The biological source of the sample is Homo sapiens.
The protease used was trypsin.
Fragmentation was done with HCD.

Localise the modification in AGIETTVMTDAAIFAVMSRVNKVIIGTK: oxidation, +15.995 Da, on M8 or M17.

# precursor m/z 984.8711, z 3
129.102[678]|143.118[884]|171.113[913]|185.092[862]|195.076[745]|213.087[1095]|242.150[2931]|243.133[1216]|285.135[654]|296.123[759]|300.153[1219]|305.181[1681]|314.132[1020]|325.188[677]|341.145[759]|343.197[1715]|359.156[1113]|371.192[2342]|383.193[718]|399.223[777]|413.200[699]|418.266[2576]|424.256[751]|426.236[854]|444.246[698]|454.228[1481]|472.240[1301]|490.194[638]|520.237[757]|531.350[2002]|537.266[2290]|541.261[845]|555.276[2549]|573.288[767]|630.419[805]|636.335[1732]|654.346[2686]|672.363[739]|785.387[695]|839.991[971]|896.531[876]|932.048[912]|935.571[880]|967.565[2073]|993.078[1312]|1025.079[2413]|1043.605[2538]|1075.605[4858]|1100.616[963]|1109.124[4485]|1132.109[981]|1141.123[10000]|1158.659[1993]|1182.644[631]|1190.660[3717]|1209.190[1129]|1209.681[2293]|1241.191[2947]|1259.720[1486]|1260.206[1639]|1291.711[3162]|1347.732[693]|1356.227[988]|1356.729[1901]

M17 is the site: AGIETTVMTDAAIFAVM[Oxidation]SRVNKVIIGTK. Modification at M17 explains y_18(2+) at 967.565, y_19(2+) at 1025.079 and y_20(2+) at 1075.605; modification at M8 does not.

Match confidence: 0.99
Assigned peaks: 129.102 (y_1-H2O), 143.118 (int. GI-CO), 171.113 (int. GI), 242.150 (b_3), 243.133 (int. IE), 300.153 (int. GIE), 305.181 (y_3), 343.197 (a_4), 359.156 (int. TDAA), 371.192 (b_4), 418.266 (y_4), 444.246 (a_5), 454.228 (b_5-H2O), 472.240 (b_5), 531.350 (y_5), 555.276 (b_6-H2O), 573.288 (b_6), 630.419 (y_6), 654.346 (b_7-H2O), 672.363 (b_7), 785.387 (b_8-H2O), 839.991 (y_15(2+)), 896.531 (y_16(2+)), 932.048 (y_17(2+)), 935.571 (y_18-CH4SO(2+)), 967.565 (y_18(2+)), 993.078 (y_19-CH4SO(2+)), 1025.079 (y_19(2+)), 1043.605 (y_20-CH4SO(2+)), 1075.605 (y_20(2+)), 1109.124 (y_21-CH4SO(2+)), 1132.109 (y_21-H2O(2+)), 1141.123 (y_21(2+)), 1158.659 (y_22-CH4SO(2+)), 1190.660 (y_22(2+)), 1209.190 (y_23-CH4SO(2+)), 1209.681 (y_23-CH4SO(2+) 13C), 1241.191 (y_23(2+)), 1291.711 (y_24(2+)), 1356.227 (y_25(2+)), 1356.729 (y_25(2+) 13C)